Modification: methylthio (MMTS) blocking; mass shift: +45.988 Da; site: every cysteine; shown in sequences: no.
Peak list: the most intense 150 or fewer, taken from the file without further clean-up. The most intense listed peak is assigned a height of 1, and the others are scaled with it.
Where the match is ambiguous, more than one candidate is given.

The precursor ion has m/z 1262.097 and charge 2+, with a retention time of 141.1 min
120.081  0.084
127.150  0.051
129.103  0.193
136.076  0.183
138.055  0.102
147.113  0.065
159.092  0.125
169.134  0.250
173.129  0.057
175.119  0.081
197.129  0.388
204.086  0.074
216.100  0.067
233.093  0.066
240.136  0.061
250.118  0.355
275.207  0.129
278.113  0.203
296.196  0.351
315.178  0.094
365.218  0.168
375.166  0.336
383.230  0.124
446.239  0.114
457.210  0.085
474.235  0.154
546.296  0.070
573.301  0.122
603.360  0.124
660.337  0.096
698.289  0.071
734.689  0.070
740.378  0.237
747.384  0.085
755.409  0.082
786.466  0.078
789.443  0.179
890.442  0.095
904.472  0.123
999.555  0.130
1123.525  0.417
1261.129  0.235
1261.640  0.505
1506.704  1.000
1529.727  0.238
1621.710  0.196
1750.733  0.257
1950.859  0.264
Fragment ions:
* 147.113 = y_1 +K
* 275.207 = y_2 +K
* 603.360 = y_5 +AAW
* 789.443 = y_6 +W
* 904.472 = y_7 +D
* 1506.704 = y_12
* 1621.710 = y_13 +D
* 1950.859 = y_16 +SIE
* 1123.525 = y_19^2 +PVV
* 278.113 = b_2 +NY
* 375.166 = b_3 +P
* 474.235 = b_4 +V
* 573.301 = b_5 +V
* 660.337 = b_6 +S
* 129.103 = y_1-18
* 457.210 = b_4-17
* 755.409 = b_7-18
* 250.118 = a_2
* 446.239 = a_4
* 169.134 = int PV-28
* 197.129 = int PV
* 296.196 = int PVV
* 315.178 = int WK
* 383.230 = int PVVS
* 120.081 = imm. F
* 136.076 = imm. Y
* 159.092 = imm. W
Potential peptides:
1. NYPVVSIEDPFDQDDWAAWKK (0.99)
Mods: none
Formula: C117H163N27O36
Calculated monoisotopic mass: 2522.1754 Da
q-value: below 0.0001
Organism: Gallus gallus
Measured neutral mass: 2522.179 Da
Stretches of unproven order: N1-Y2, I7-E8, P10-D14, A17-W19

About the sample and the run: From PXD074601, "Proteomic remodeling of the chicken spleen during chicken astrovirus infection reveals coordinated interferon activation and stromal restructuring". Biological source: Gallus gallus. Recorded for this sample: strain: specific-pathogen-free White Leghorn; material: spleen; time: 4 days post-infection. Peptides were produced with trypsin as the protease. Instrument | Q Exactive.